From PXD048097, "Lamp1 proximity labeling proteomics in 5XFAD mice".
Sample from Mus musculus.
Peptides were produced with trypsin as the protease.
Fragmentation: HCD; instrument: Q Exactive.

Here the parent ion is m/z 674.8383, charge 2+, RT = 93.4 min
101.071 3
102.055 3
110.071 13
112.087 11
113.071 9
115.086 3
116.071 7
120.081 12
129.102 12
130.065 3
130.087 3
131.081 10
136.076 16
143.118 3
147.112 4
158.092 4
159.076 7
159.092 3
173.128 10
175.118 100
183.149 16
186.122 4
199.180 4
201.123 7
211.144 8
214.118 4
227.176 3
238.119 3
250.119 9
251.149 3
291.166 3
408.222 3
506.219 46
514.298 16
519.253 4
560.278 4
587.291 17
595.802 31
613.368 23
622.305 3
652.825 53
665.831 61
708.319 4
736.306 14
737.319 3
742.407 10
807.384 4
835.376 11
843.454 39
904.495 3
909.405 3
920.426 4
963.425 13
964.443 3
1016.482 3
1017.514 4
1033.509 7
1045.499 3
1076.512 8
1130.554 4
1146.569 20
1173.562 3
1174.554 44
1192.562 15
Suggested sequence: GTPLDTEVPLER with a sodium ion in place of a proton (+21.982 Da); the site is not settled
Confidence: 0.90
Observed mass: 1347.662 Da
What each peak is:
imm. E 102.055
imm. R-NH3 112.087
a2 131.081
y1-NH3 158.092
b2 159.076
y1 175.118
int PL-CO 183.149
int PL 211.144
b3-H2O 238.119
b5 506.219
y4 514.298
y10-NH3++ 587.291
y10++ 595.802
y5 613.368
prec-H2O++ 665.831
a7 708.319
b7 736.306
y6 742.407
a8 807.384
b8 835.376
y7 843.454
y8-NH3 963.425
y9-NH3 1076.512
a11 1146.569
y10-NH3 1173.562
b11 1174.554